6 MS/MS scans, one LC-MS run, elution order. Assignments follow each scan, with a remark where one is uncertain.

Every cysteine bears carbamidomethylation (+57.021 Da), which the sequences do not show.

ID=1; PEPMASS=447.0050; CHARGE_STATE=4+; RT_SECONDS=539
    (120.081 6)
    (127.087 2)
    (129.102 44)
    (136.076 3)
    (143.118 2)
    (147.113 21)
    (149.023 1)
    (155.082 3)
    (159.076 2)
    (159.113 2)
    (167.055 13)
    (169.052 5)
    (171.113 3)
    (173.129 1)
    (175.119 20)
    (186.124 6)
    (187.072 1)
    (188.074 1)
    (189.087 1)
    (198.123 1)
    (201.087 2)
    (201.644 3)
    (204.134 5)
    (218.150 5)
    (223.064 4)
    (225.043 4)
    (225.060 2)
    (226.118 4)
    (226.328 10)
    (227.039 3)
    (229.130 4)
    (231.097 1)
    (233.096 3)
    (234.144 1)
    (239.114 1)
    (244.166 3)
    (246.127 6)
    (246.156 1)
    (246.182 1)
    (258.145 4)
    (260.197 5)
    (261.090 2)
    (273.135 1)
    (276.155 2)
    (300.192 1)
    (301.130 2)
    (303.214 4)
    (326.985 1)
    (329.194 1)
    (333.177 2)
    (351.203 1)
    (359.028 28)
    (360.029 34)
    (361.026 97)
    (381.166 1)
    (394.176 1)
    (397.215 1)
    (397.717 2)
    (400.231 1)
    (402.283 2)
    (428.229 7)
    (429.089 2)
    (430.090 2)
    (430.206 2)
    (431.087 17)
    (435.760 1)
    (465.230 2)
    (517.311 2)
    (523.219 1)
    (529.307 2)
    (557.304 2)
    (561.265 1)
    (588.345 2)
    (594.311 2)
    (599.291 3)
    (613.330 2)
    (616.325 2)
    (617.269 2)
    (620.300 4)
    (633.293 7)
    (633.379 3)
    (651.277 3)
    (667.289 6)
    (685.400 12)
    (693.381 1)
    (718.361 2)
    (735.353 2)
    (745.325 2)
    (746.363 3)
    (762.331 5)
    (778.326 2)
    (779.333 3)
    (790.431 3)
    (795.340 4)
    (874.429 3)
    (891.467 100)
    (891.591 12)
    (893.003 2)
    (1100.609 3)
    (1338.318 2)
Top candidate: RPTTTKTEGKPADVKR (prob. 90%)
Mods: none; Intensity explained: 9%; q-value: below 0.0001; Source protein: Microtubule-associated protein 4 (Map4, Q5M7W5); Location: 807-822; Taxon: Rattus norvegicus; Precursor neutral mass: 1783.991 Da; Residues the ladder does not order: R1-T5, T7-E8, G9-K10
Peak labels: 175.119 -> y1; 201.644 -> y3++; 303.214 -> y2; 402.283 -> y3; 435.760 -> y8++; 517.311 -> y4; 529.307 -> a5; 557.304 -> b5; 588.345 -> y5; 685.400 -> b6; 893.003 -> precursor++; 1100.609 -> b10

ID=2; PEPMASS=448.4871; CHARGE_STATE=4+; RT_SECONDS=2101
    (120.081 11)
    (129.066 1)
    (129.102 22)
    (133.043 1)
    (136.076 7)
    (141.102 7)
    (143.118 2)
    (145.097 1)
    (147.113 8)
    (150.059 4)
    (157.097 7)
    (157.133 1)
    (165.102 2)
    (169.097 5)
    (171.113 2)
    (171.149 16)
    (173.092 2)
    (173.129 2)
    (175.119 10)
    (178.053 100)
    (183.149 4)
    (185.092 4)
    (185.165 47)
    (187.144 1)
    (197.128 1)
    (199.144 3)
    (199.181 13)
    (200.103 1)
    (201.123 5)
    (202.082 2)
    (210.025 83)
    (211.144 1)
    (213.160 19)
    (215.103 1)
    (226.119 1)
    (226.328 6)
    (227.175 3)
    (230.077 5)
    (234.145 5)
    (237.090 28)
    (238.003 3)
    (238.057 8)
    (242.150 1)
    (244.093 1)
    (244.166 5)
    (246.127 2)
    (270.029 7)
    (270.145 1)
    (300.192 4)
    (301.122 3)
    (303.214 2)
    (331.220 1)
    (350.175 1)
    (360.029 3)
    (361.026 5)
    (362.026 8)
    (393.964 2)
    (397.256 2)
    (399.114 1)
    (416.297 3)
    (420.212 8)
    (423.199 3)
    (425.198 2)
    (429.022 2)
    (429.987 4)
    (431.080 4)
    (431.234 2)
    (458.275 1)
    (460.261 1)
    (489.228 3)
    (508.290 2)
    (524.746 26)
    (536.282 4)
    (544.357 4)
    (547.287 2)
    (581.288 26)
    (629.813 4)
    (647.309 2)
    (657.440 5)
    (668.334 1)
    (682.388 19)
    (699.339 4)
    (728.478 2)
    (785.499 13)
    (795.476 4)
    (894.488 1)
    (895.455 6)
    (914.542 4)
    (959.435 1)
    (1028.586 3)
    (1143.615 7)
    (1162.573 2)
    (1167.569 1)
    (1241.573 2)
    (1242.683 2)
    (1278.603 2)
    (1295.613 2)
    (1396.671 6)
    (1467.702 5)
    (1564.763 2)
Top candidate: IIPATQEEDRFKESK (prob. 90%)
Mods: none; Intensity explained: 12%; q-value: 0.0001; Source protein: MAGUK p55 subfamily member 3 (Mpp3, O88954); Location: 214-228; Taxon: Rattus norvegicus; Precursor neutral mass: 1789.919 Da; Residues the ladder does not order: E7-E13
Peak labels: 120.081 -> immonium F; 129.102 -> y1-H2O; 147.113 -> y1; 173.092 -> y3-H2O++; 199.181 -> a2; 227.175 -> b2; 234.145 -> y2; 1167.569 -> y9; 1278.603 -> y10-NH3; 1295.613 -> y10; 1396.671 -> y11; 1467.702 -> y12; 1564.763 -> y13
Probable second peptide in the scan: VVDNEGALQLKR/3 at m/z 447.92, with 175.119 -> y1; 199.144 -> b2; 303.214 -> y2; 416.297 -> y3; 544.357 -> y4; 657.440 -> y5; 728.478 -> y6; 785.499 -> y7; 914.542 -> y8; 1028.586 -> y9; 1143.615 -> y10; 1242.683 -> y11

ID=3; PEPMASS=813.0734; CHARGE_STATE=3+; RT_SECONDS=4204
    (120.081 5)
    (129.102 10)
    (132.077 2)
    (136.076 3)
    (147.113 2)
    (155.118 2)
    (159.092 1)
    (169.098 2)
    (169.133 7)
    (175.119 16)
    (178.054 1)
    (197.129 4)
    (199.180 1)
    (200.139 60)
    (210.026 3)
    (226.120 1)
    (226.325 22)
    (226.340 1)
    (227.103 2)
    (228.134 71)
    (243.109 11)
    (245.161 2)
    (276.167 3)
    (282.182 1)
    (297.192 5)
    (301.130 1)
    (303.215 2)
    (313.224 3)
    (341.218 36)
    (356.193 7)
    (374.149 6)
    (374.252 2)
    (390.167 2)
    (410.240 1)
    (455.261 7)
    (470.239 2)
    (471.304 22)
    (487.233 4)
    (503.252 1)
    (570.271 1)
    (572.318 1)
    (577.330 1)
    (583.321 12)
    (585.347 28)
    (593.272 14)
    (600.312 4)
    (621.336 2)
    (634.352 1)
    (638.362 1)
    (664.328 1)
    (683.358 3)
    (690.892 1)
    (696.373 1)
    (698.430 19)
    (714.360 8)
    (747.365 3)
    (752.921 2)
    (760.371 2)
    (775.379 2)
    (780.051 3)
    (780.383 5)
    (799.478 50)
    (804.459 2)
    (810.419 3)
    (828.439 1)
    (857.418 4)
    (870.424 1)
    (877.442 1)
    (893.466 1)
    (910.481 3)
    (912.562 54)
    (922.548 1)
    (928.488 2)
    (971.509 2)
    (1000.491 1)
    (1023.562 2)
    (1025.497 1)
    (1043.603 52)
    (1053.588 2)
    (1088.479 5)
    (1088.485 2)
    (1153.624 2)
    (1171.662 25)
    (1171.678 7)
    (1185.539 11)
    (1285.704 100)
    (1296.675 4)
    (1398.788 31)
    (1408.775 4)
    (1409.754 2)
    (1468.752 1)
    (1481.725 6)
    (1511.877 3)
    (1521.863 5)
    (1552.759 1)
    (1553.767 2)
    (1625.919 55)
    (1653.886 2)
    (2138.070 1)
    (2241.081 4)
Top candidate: VPPEYLWAPAKPPEDASDRADL (prob. 90%)
Mods: none; Intensity explained: 7%; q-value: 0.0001; Precursor neutral mass: 2436.198 Da; Residues the ladder does not order: P3-W7, P9-K11, P13-D15, A16-L22
Peak labels: 136.076 -> immonium Y; 159.092 -> immonium W; 169.133 -> a2; 197.129 -> b2; 593.272 -> y11++; 747.365 -> y7; 780.051 -> y21+++; 780.383 -> y21+++ isotope; 1088.485 -> y10; 1185.539 -> y11; 1481.725 -> y14; 1552.759 -> y15; 1553.767 -> y15 isotope; 2241.081 -> y20

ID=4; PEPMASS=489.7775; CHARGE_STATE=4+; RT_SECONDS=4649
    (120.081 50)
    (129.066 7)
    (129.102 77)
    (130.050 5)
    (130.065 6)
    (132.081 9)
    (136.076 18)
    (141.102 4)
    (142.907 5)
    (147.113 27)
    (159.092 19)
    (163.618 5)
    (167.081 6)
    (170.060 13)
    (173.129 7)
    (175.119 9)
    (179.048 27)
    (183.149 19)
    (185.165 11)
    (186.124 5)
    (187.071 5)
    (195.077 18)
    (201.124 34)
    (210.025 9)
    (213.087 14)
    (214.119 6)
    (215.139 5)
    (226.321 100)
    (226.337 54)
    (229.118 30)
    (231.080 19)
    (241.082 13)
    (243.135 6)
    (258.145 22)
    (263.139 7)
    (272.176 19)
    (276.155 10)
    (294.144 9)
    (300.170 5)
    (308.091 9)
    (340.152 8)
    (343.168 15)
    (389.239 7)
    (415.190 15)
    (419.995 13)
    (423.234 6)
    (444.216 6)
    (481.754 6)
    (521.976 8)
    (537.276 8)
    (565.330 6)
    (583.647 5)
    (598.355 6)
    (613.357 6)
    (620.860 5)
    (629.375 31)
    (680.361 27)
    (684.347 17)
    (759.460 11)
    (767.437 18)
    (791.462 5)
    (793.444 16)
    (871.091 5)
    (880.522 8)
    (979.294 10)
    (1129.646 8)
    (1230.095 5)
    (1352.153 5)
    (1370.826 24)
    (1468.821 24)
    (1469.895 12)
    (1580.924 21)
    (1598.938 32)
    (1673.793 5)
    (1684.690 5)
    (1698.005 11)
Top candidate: EEVEVLKEQIKELIEK (prob. 99%)
Mods: none; Intensity explained: 29%; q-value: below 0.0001; Source protein: TSC22 domain family protein 1 (Tsc22d1, P62501); Location: 978-993; Taxon: Rattus norvegicus; Precursor neutral mass: 1955.081 Da; Residues the ladder does not order: E8-I10, K11-L13
Peak labels: 129.102 -> y1-H2O; 147.113 -> y1; 241.082 -> b2-H2O; 258.145 -> y2-H2O; 276.155 -> y2; 340.152 -> b3-H2O; 389.239 -> y3; 565.330 -> y9++; 613.357 -> y5-H2O; 620.860 -> y10-NH3++; 629.375 -> y10++; 759.460 -> y6; 791.462 -> y13-NH3++; 1129.646 -> y9; 1370.826 -> y11; 1469.895 -> y12; 1580.924 -> y13-H2O; 1598.938 -> y13; 1698.005 -> y14

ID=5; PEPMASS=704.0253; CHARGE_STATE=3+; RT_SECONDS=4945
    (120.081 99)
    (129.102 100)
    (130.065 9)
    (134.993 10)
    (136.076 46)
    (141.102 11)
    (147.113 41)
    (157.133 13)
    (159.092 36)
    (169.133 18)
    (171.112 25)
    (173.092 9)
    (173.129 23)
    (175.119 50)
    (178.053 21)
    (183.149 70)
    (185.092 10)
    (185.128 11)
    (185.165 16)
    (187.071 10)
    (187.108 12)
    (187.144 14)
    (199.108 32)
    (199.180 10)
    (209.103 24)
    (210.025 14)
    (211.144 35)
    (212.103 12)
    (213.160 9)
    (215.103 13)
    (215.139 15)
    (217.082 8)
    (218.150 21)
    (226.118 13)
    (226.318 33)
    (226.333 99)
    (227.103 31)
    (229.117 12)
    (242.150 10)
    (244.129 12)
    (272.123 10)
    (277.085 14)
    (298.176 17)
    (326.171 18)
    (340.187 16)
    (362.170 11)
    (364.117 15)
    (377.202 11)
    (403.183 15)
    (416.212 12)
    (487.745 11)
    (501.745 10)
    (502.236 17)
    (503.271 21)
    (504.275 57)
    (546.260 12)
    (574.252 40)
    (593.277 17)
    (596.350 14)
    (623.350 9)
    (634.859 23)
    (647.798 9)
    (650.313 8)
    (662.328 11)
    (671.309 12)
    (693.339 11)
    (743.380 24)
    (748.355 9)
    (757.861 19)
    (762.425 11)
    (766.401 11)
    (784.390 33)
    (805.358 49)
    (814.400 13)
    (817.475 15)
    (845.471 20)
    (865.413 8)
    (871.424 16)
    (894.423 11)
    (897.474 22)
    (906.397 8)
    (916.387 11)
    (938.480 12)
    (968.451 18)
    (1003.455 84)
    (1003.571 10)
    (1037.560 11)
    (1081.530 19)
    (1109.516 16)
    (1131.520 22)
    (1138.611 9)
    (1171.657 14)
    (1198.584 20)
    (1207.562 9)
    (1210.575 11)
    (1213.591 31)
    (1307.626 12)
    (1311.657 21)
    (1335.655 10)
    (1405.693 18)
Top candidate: M[Oxidation]ESPIPILPLPTPDSETEK (prob. 99%)
Mods: oxidation on M1; Intensity explained: 25%; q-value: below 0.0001; Precursor neutral mass: 2109.054 Da; Residues the ladder does not order: M1-E2, P4-I5, P9-L10, P13-D14, S15-E16, T17-E18
Peak labels: 129.102 -> y1-H2O; 147.113 -> y1; 277.085 -> b2; 364.117 -> b3; 377.202 -> y3; 403.183 -> y7++; 502.236 -> y9++; 546.260 -> a5; 574.252 -> b5; 593.277 -> y5; 671.309 -> b6; 784.390 -> b7; 805.358 -> y7; 897.474 -> b8; 906.397 -> y8; 1003.455 -> y9; 1213.591 -> y11

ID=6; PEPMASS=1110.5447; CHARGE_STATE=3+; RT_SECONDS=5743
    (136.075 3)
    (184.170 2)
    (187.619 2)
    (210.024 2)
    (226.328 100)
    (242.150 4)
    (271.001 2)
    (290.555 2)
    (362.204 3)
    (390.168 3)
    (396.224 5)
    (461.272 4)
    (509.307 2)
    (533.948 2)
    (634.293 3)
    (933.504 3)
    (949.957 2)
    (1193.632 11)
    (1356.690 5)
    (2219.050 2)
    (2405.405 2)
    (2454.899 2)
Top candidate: LQSTEFSPSGSEAGSPGLQIYPYEMLVVTNK (prob. 60%)
Precursor neutral mass: 3328.612 Da
Peak labels: 136.075 -> immonium Y; 242.150 -> b2; 362.204 -> y3; 461.272 -> y4; 933.504 -> y8; 1193.632 -> y10; 1356.690 -> y11

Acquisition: Source species: Rattus norvegicus. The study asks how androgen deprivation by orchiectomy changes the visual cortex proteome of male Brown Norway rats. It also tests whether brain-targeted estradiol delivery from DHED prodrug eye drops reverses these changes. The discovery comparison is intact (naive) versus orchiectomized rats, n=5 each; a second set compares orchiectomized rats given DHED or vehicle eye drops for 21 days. Proteins were cut into peptides with trypsin. Data were collected on Orbitrap Exploris 480.